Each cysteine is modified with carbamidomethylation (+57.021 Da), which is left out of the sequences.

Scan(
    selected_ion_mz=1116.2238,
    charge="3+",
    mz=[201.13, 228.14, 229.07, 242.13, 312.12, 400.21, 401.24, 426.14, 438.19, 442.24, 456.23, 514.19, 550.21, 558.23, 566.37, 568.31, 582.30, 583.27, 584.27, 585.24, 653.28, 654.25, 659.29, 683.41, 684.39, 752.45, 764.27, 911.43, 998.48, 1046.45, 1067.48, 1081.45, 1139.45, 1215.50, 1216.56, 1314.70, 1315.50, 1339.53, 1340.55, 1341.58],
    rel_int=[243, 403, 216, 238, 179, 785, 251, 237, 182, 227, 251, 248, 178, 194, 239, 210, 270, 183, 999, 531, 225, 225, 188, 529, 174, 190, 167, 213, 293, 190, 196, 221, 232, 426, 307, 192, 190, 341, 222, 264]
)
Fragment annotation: b2 or y2-H2O at 228.14, b3-NH3 at 312.12, y4 at 400.21, y4 iso1 at 401.24, b4-NH3 at 426.14, y9++ at 456.23, y6-H2O at 566.37, y6 at 584.27, b6-H2O at 653.28, y7 at 683.41, y7 iso1 at 684.39, y9 at 911.43, y10 at 998.48, y12 at 1215.50, y12 iso1 at 1216.56, y13 at 1314.70, y13 iso1 at 1315.50
Putative peptide: VQTNVEVALSMYDKDPEIVGCSIDVPSPGVK
Probability correct: 0.90
Theoretical neutral mass: 3345.6472 Da; Precursor mass error: +0.7 ppm; Matched intensity: 52%; Source protein: Glycosyl transferase, family 2 (Tery_2707, Q111C8); Stretches of unproven order: V1-I18, G20-C21, I23-D24, P26-S27, P28-K31

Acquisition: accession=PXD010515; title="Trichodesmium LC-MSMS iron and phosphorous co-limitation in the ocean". Taxonomy: Trichodesmium erythraeum IMS101. The sample: strain: IMS101. Protein digestion was performed with trypsin. Acquisition was done on Orbitrap Fusion. Low-resolution MS/MS; allow 0.5 m/z on fragment masses.